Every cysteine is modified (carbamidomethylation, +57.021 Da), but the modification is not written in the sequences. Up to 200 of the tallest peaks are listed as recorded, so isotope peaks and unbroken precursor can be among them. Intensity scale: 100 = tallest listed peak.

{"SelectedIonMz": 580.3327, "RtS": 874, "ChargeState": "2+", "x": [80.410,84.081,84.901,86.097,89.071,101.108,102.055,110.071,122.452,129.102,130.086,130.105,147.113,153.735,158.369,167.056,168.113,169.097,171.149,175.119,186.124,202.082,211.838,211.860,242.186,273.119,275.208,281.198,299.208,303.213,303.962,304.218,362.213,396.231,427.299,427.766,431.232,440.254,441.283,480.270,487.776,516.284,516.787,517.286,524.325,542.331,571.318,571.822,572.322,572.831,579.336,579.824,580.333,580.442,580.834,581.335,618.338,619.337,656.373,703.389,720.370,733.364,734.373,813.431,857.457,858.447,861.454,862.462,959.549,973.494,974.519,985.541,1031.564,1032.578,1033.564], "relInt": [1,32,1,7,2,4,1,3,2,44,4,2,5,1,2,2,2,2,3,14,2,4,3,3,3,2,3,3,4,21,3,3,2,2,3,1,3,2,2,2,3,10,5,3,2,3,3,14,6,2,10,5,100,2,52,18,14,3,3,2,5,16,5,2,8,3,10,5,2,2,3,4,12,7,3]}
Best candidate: KGLSTQAIWR (probable)
PTMs: none | Molecular formula: C52H86N16O14 | Calculated mass: 1158.6509 Da | Error: -0.1 ppm | Intensity explained: 58% | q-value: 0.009 | Protein match: Leucine-rich repeat-containing protein 41 (Lrrc41, Q8K1C9) | Position in protein: 95-104 | Organism: Mus musculus
Peaks accounted for: imm K-NH3 84.08; imm L/I 86.10; a1 101.11; b2-H2O 168.11; b2-NH3 169.10; y1 175.12; b2 186.12; b3-H2O 281.20; b3 299.21; y7++ 431.23; y8++ 487.78; y9++ 516.28; y9++ iso1 516.79; y9++ iso2 517.29; precursor-NH3++ 571.82; precursor-NH3++ iso1 572.32; precursor++ 580.33; precursor++ iso1 580.83; precursor++ iso2 581.34; y7 861.45; y7 iso1 862.46; b9 985.54; y9 1031.56

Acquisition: The origin of the sample is Mus musculus. enzyme=trypsin. Instrument = Q Exactive HF; fragmentation = HCD.